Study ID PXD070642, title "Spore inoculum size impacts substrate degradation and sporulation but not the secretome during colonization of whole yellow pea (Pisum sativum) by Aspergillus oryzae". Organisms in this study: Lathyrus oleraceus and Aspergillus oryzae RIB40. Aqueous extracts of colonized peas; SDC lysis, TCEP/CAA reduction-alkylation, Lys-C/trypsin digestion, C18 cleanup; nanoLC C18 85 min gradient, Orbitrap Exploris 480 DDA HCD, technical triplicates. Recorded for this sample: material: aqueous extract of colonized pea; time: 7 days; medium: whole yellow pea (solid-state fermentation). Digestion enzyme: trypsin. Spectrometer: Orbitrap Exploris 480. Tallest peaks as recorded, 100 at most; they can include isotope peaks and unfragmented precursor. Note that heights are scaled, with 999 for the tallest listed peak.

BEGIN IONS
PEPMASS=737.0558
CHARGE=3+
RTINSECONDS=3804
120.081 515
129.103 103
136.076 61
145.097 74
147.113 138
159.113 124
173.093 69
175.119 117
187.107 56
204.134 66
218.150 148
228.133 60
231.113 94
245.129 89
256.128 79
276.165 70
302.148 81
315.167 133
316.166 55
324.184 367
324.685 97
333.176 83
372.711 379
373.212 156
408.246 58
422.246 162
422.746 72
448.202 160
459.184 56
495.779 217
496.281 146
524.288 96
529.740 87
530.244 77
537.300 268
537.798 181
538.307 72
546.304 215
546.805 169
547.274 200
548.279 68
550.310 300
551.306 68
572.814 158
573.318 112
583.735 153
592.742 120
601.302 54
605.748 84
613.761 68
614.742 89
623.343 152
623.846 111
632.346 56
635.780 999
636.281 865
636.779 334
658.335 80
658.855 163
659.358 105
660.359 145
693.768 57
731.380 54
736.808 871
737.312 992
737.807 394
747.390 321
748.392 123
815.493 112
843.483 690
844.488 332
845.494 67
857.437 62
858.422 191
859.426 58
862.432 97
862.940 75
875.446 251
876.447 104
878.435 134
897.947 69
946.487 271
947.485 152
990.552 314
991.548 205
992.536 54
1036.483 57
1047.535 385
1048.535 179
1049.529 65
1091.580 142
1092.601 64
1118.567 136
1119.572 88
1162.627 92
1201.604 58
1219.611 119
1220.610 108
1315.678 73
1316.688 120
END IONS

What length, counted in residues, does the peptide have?
Residues: 21.

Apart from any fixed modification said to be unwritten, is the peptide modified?
None.

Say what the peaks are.
843.483,b8
120.081,imm. F
1047.535,y10
372.711,b7^2+
324.184,b6^2+
844.488,b8 13C
747.390,y7
990.552,b9
550.310,b5
946.487,y9
537.300,b10-H2O^2+
875.446,y8
495.779,b9^2+
546.304,b10^2+
991.548,b9 13C
547.274,y5
858.422,y8-NH3
537.798,b10-H2O^2+ 13C
1048.535,y10 13C
546.805,b10^2+ 13C
658.855,b13-H2O^2+
422.246,b8^2+
448.202,y4
572.814,b11-H2O^2+
373.212,b7^2+ 13C
623.343,b12-H2O^2+
947.485,y9 13C
218.150,y2
496.281,b9^2+ 13C
660.359,y6
147.113,y1
1118.567,y11
315.167,y3-H2O
748.392,y7 13C
1219.611,y12
815.493,a8
573.318,b11-H2O^2+ 13C
623.846,b12-H2O^2+ 13C
1220.610,y12 13C
659.358,b13-H2O^2+ 13C
876.447,y8 13C
129.103,y1-H2O
324.685,b6^2+ 13C
1162.627,b11
1119.572,y11 13C
333.176,y3
145.097,int(TA-CO)
422.746,b8^2+ 13C
173.093,int(TA)
548.279,y5 13C
845.494,b8 13C2
857.437,y8-H2O
1201.604,y12-H2O
859.426,y8-NH3 13C
632.346,b12^2+
731.380,precursor-NH3^3+
601.302,y12-H2O^2+

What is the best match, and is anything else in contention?
RPPQAPPVFTATAQSIVDDAK
Estimated probability: 99%
Alternatives: nothing close

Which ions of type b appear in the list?
b5, b6, b7, b8, b9, b10, b11 and b12.

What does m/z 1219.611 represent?
What appears at m/z 1219.611 is y12, namely the last 12 residues (TATAQSIVDDAK), charge 1+.

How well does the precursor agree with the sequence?
Error in ppm: -3.8 (calculated m/z 737.0586).

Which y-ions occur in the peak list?
y1, y2, y3, y4, y5, y6, y7, y8, y9, y10, y11 and y12.